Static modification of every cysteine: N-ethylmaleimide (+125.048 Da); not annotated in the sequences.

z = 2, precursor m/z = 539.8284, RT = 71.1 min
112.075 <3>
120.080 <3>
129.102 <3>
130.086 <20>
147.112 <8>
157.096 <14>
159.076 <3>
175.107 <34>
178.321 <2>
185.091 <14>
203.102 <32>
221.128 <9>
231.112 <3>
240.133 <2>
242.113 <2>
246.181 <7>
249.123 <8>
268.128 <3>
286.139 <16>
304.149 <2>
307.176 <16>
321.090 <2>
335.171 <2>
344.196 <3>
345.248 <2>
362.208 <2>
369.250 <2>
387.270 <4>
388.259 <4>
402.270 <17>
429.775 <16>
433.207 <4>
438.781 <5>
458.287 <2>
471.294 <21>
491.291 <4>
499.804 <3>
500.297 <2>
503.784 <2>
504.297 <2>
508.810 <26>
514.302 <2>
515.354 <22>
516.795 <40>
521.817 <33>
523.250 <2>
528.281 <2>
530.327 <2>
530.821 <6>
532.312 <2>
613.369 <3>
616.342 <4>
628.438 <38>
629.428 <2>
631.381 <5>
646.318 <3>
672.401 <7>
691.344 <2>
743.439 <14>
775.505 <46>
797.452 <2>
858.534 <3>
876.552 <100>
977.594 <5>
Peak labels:
y1 +K 147.112
y2 +V 246.181
y3 +V 345.248
y4 +G 402.270
y5 +L 515.354
y6 +L 628.438
y7 +F 775.505
y7²⁺ 388.259
y8 +T 876.552
y8²⁺ 438.781
y9 +T 977.594
b2 +TT 203.102
b3 +T 304.149
y1-H2O 129.102
y1-NH3 130.086
y8-H2O²⁺ 429.775
b2-H2O 185.091
b3-H2O 286.139
b4-H2O 433.207
a2 175.107
p-H2O²⁺ 530.821
internal-GV 157.096
internal-TF-CO 221.128
internal-TF-H2O 231.112
internal-TF 249.123
internal-TFL-H2O 344.196
internal-TFL 362.208
internal-LGVV 369.250
imm(F) 120.080
Peptide candidates:
1. TTTFLLGVVK	99%
Formula: C51H87N11O14
Theoretical neutral mass: 1077.6434 Da
Intensity explained: 66%
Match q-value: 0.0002
Measured neutral mass: 1077.642 Da
Order not shown by the fragments: none

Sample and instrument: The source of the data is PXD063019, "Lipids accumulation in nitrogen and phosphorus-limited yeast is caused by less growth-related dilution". Species in the dataset: Yarrowia lipolytica and Rhodotorula toruloides. The sample: strain: IFO0880; material: cells; method: label-free data-dependent acquisition, Orbitrap Fusion Lumos. The proteins had been digested by trypsin. Fragmentation method: HCD.